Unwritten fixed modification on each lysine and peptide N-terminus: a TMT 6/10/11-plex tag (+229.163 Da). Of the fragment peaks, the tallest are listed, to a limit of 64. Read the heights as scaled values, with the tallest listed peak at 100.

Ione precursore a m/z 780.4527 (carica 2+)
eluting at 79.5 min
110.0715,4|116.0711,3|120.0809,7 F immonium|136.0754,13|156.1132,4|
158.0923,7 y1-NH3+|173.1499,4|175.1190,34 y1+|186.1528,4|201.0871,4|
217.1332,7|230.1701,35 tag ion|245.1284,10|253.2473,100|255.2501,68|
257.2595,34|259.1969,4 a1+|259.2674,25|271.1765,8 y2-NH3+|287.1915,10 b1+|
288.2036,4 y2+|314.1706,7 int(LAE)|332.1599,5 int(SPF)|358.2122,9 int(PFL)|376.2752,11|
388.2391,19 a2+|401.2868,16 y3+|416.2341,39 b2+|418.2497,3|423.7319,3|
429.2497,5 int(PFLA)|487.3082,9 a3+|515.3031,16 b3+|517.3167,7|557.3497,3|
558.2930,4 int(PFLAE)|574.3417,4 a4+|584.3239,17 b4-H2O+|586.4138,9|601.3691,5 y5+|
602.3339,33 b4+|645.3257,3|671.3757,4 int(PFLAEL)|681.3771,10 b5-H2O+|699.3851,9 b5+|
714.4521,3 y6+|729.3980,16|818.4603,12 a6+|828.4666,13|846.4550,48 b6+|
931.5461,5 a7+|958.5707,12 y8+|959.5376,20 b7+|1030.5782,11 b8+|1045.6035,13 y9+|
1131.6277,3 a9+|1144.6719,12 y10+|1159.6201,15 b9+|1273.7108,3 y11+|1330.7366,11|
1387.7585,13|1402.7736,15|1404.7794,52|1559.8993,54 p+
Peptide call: GEVSPFLAELLR (99%)
Theoretical neutral mass: 1558.8922 Da
Matched intensity: 55%
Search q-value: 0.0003
Measured neutral mass: 1558.891 Da
Order not shown by the fragments: none

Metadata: This sample is of Lathyrus oleraceus subsp. oleraceus origin. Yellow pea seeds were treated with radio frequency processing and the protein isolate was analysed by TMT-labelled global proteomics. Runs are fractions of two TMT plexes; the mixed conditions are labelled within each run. Protein isolate from pea seeds, TMT labelling, fractionation into 8 fractions per plex, LC-MS/MS on Q Exactive. Conditions of this sample: material: seed protein isolate. The proteins were cleaved with trypsin. Run on Q Exactive.